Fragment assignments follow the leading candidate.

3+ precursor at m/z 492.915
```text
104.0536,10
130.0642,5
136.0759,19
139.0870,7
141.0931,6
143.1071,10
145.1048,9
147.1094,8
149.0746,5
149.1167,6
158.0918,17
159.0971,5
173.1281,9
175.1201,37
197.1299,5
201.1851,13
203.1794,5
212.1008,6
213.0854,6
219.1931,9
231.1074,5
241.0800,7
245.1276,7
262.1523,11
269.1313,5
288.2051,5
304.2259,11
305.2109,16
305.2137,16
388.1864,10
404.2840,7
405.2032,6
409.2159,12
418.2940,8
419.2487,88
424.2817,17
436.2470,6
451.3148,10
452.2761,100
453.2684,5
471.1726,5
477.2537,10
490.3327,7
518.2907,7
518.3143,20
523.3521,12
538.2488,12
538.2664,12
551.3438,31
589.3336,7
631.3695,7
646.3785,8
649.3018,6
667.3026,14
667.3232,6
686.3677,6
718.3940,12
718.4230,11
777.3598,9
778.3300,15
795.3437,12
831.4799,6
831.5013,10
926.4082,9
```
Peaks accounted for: 175.1201 is y1 | 262.1523 is y2 | 409.2159 is y3 | 538.2664 is y4 | 667.3026 is y5 | 926.4082 is y7 | 452.2761 is b1 | 551.3438 is b2 | 158.0918 is y1-NH3 | 245.1276 is y2-NH3 | 649.3018 is y5-H2O | 777.3598 is y6-H2O | 778.3300 is y6-NH3 | 424.2817 is a1 | 523.3521 is a2 | 104.0536 is imm M | 305.2137 is whole tag | 159.0971 is y1-NH3 13C
First choice: [+304.2054]-FVMQEEFSR
How sure: 0.99
PTMs: an iTRAQ 8-plex tag on the N-terminus | Formula: C59[13C]7H101N16[15N]O19S | Bonds covered: 7 of 8 | Protein match: Protein disulfide-isomerase (PDIA3, A0ABI8ACP4) | Residues: 336-344 | Organism: Felis catus | Measured neutral mass: 1475.723 Da | Order not fixed by the main ion series: M3-Q4

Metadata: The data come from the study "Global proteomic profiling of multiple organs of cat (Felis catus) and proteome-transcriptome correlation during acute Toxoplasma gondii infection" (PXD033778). The biological source of the sample is Felis catus. Protease used: trypsin. Instrument used: TripleTOF 5600.